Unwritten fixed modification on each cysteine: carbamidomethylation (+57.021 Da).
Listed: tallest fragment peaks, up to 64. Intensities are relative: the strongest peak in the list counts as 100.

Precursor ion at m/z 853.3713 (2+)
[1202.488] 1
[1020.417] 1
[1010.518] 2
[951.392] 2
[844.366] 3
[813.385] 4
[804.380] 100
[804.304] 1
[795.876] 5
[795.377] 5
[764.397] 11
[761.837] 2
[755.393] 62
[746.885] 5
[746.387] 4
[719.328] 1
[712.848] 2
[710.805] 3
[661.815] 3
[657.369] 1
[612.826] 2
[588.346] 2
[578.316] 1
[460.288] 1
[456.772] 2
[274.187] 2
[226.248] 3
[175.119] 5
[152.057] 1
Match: LGDS[Phospho]QDRVS[Phospho]QSVVR - 99%
PTMs: phosphorylation on S4 and phosphorylation on S9; Formula: C62H110N22O30P2; Theoretical neutral mass: 1704.7233 Da; Error: +2.8 ppm; Explained intensity: 54%; Cleavages seen: 7 of 13; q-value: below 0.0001; Neutral mass: 1704.728 Da
Annotation:
- prec-H3PO4++, 804.380
- y1, 175.119
- y11-H3PO4++, 661.815
- prec-H2O++, 844.366
- y11++, 710.805
- y8-H3PO4++, 456.772
- y5, 588.346
- y2, 274.187
- y8, 1010.518
- b8, 951.392
- y4, 460.288
- y12-H3PO4++, 719.328
- y10-H3PO4++, 578.316
- b9-H3PO4, 1020.417
- y6-H3PO4, 657.369

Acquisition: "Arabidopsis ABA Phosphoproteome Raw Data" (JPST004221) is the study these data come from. Sample from Arabidopsis thaliana. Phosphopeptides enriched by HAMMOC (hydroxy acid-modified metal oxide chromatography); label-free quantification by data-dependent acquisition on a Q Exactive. The sample: strain: Col-0; genotype: wild type; material: root; treatment: abscisic acid (ABA); dose: 50 µM; time: 0 min; extract: phosphopeptide enrichment (HAMMOC). Cleaved with trypsin. Fragmentation by HCD; spectra measured on Q Exactive.